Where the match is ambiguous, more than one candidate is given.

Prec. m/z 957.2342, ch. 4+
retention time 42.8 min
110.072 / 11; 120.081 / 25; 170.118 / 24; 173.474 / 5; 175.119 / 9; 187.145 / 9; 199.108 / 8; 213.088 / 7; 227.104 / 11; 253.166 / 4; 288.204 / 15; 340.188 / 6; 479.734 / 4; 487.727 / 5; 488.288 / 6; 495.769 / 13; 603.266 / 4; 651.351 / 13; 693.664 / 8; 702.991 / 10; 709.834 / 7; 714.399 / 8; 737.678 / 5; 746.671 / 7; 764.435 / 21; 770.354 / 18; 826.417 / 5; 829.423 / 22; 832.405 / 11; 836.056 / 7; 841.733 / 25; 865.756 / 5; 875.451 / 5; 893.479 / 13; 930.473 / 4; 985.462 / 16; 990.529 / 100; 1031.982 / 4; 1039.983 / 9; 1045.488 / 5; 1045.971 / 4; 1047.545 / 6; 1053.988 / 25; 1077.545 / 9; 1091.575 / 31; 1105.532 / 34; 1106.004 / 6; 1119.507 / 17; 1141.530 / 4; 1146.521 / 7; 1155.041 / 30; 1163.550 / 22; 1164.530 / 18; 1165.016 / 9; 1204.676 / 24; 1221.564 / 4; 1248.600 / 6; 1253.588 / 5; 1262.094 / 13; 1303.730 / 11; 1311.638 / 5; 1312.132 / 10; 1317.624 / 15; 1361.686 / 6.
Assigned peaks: y1 175.12; y2 288.20; y4 488.29; y5 651.35; y6 764.44; y7 893.48; y8 990.53; y8²⁺ 495.77; y9 1091.58; y10 1204.68; y11 1303.73; y22³⁺ 875.45; b6 714.40; b7 829.42; b8²⁺ 479.73; b9 1105.53; b11 1317.62; b17²⁺ 985.46; b18²⁺ 1053.99; b18³⁺ 702.99; b19²⁺ 1119.51; b19³⁺ 746.67; b20²⁺ 1155.04; b20³⁺ 770.35; b21²⁺ 1262.09; b21³⁺ 841.73; b22²⁺ 1311.64; b2-NH3 253.17; b18-NH3²⁺ 1045.49; b20-NH3²⁺ 1146.52; b21-NH3²⁺ 1253.59; a9 1077.55; internal-TP 199.11; internal-PD 213.09; internal-PE 227.10; internal-PEL 340.19; imm H 110.07; imm F 120.08; b22²⁺ 13C 1312.13
Interpretation: LRFPAEDEFPDLSSHNNHMAK(+86.04)VLTPELYAELR
Confidence: 90%
Backbone bonds with an ion: 20 of 31; Neutral mass: 3824.908 Da; Stretches of unproven order: L1-E6, L12-N17, A29-E30

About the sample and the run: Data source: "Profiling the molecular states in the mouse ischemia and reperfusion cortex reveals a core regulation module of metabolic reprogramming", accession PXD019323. In terms of species, the sample is from Mus musculus. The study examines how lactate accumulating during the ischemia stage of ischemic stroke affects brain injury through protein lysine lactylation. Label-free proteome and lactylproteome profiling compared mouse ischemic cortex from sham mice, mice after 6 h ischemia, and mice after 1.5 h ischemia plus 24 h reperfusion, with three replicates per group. Digest: trypsin. Instrument used: Q Exactive Plus. Fragmentation used: HCD.